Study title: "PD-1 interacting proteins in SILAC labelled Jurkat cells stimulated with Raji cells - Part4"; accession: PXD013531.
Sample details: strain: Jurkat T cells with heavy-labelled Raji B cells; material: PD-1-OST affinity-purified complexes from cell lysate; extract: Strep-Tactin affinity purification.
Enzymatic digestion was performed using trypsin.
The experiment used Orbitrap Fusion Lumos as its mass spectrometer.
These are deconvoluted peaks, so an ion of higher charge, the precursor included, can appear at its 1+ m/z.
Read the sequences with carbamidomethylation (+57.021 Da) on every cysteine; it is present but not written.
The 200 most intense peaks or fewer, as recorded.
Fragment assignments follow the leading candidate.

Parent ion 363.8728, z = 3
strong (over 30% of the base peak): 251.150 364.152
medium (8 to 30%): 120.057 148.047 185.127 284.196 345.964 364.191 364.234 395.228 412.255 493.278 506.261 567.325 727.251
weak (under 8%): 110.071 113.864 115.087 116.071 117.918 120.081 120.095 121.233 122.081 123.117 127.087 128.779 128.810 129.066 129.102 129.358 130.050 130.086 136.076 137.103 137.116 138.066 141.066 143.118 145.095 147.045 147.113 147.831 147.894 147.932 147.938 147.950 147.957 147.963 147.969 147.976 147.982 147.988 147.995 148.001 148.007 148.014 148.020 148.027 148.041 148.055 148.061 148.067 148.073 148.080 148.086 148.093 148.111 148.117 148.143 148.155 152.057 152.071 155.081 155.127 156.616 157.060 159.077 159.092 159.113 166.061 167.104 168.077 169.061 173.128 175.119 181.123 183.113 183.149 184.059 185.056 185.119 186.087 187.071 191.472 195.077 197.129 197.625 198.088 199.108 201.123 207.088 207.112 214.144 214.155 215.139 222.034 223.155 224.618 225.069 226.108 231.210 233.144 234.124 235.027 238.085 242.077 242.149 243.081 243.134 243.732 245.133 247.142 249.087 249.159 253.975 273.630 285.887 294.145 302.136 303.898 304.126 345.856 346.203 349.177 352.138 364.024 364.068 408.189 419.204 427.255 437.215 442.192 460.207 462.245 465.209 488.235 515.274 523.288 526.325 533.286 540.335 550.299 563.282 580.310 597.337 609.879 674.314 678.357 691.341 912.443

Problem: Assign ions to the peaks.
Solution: 110.071 = Imm-H, 185.127 = y1, 223.155 = a2, 247.142 = b4 2+, 251.150 = b2, 284.196 = y2, 395.228 = y3-NH3, 412.255 = y3, 437.215 = HLEG internal, 493.278 = b4, 523.288 = y4-NH3, 550.299 = b5, 580.310 = y5-NH3, 597.337 = y5, 678.357 = b6

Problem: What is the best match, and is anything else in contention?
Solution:
  LHLEGQQVR[+10.0083], probability 0.99

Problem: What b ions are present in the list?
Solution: b2, b4, b5 and b6.

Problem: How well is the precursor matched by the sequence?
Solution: The computed m/z is 363.8728; the error is therefore 0.0 ppm.

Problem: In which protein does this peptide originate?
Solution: Unconventional myosin-XVIIIa (MYO18A, Q92614), residues 1444 to 1452.